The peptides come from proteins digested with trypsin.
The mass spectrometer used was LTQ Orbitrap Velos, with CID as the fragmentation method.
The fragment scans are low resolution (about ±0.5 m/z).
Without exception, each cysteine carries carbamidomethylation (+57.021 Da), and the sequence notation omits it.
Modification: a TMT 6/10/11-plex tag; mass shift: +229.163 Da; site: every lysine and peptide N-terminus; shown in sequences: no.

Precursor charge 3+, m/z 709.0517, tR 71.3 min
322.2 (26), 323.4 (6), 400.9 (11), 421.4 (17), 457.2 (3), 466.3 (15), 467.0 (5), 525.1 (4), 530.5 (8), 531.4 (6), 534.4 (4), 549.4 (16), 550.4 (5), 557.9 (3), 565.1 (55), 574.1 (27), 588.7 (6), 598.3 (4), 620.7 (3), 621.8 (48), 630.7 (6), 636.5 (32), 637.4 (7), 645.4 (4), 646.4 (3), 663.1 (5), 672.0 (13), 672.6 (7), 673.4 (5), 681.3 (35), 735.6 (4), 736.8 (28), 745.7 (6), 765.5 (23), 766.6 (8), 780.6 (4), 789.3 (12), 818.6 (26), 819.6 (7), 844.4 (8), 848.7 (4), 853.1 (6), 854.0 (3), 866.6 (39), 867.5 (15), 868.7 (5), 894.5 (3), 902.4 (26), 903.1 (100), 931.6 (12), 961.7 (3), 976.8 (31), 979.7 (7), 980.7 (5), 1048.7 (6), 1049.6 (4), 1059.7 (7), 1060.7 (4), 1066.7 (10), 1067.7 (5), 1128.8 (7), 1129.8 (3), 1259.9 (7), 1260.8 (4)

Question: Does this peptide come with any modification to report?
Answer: Modifications to report: none.

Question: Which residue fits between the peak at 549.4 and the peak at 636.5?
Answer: The residue matching the gap of 87.1 is serine (S), residue mass 87.0.

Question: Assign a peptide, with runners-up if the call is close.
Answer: STLGTELQSLTESQVFR
Posterior probability: 0.99

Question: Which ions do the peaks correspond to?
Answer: y2 322.2, y3 421.4, b7^2 466.3, b8^2 530.5, y4 549.4, y4 13C 550.4, b9-H2O^2 565.1, b9^2 574.1, b10-H2O^2 621.8, y5 636.5, y5 13C 637.4, b11-H2O^2 672.0, b11^2 681.3, b12^2 745.7, y6 765.5, y6 13C 766.6, b13^2 or y14-H2O^2 789.3, b6 818.6, b6 13C 819.6, b14^2 853.1, y7 866.6, y7 13C 867.5, b15^2 902.4, b7 931.6, y8-H2O 961.7, y8 979.7, y8 13C 980.7, b8 1059.7, b8 13C 1060.7, y9 1066.7, y9 13C 1067.7, b9-H2O 1128.8, b9-H2O 13C 1129.8, b10 1259.9, b10 13C 1260.8

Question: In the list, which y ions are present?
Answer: y2, y3, y4, y5, y6, y7, y8 and y9.